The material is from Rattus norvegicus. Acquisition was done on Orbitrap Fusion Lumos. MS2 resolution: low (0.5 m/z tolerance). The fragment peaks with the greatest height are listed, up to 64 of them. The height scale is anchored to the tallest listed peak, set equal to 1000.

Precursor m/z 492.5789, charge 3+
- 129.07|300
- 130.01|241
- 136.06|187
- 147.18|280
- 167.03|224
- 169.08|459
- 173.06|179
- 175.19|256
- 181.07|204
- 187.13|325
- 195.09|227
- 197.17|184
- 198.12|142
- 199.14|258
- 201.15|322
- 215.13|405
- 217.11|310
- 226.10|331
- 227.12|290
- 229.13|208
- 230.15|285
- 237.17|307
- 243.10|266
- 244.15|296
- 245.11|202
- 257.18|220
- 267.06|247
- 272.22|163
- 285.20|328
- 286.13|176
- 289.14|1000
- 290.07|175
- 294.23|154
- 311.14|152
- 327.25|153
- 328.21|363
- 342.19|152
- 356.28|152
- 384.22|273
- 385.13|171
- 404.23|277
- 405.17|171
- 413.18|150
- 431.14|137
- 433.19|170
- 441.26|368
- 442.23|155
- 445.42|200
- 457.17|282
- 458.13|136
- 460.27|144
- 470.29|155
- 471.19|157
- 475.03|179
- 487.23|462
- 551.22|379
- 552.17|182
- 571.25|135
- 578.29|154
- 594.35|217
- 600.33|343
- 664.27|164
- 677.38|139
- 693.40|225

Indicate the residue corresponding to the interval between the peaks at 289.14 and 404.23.
Taking the difference yields 115.09, in agreement with aspartate (D), residue mass 115.03.

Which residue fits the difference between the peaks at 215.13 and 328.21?
The gap is 113.08, which matches leucine or isoleucine (L/I), residue mass 113.08.

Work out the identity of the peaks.
175.19 (y1 +R), 289.14 (y2 +N), 404.23 (y3 +D), 551.22 (y4 +M[Oxidation]), 664.27 (y5 +L), 215.13 (b2 +VD), 328.21 (b3 +I), 441.26 (b4 +L), 594.35 (b10++), 187.13 (a2), 552.17 (y4 iso1)

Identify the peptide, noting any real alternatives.
VDILENQLM[Oxidation]DNR (0.99)

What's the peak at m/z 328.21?
Peak at m/z 328.21, assigned b3: the first 3 residues (VDI), charge 1+.

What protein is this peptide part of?
Glutathione S-transferase Mu 7 (Gstm7, P08009), residues 97 to 108.

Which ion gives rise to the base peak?
m/z 289.14 is y2: the last 2 residues (NR), charge 1+.